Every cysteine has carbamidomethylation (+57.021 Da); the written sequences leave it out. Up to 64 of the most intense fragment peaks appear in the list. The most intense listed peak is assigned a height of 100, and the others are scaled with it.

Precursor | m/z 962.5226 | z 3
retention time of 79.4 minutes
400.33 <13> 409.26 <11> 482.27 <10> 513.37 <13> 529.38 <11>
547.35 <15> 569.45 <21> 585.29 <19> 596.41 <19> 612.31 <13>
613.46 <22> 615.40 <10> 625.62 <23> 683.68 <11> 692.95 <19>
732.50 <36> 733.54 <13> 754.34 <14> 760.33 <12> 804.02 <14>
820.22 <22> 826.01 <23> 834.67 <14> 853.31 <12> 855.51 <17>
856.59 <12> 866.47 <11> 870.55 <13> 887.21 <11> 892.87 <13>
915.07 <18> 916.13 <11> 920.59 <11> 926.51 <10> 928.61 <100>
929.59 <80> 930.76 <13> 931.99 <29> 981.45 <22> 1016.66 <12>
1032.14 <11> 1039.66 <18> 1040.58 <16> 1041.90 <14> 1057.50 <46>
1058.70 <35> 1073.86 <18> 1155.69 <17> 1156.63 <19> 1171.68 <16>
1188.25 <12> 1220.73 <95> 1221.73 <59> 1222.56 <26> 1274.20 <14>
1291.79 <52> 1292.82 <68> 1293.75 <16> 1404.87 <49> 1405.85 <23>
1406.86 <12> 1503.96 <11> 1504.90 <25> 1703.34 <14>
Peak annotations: 732.50 = y7, 928.61 = y9 +PV, 1057.50 = y10 +E, 1220.73 = y11 +Y, 1291.79 = y12 +A, 1404.87 = y13 +L, 1503.96 = y14 +V, 866.47 = y16++ +KV, 1073.86 = y19++ +DWN, 513.37 = b5, 612.31 = b6 +V, 855.51 = b8 +KD, 1155.69 = b10 +WN, 915.07 = b16++, 1039.66 = y10-H2O, 1292.82 = y23-H2O++, 529.38 = y6-NH3 or y10++, 733.54 = y7 iso1, 856.59 = b8 iso1, 1221.73 = y11 iso1, 1405.85 = y13 iso1
Rank 1: VIADNVKDWNKVVLAYEPVWAIGTGK (99%)
PTMs: none; Matched intensity: 48%; Backbone bonds with an ion: 12 of 25; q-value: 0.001; Order taken from the database: V1-N5, W9-N10, K11-V12, P18-V19, W20-K26

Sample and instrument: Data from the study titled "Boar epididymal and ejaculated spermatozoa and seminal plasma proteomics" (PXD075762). The sample is from Sus scrofa domesticus. Experimental condition: strain: Pietrain; material: epididymal spermatozoa; health: mature fertile; fraction: gel band 14; extract: SDS extraction, SDS-PAGE in-gel tryptic digest. Proteolytic enzyme: trypsin. Note that the data were acquired on LTQ Orbitrap Velos with CID fragmentation. MS2 resolution: low (0.5 m/z tolerance).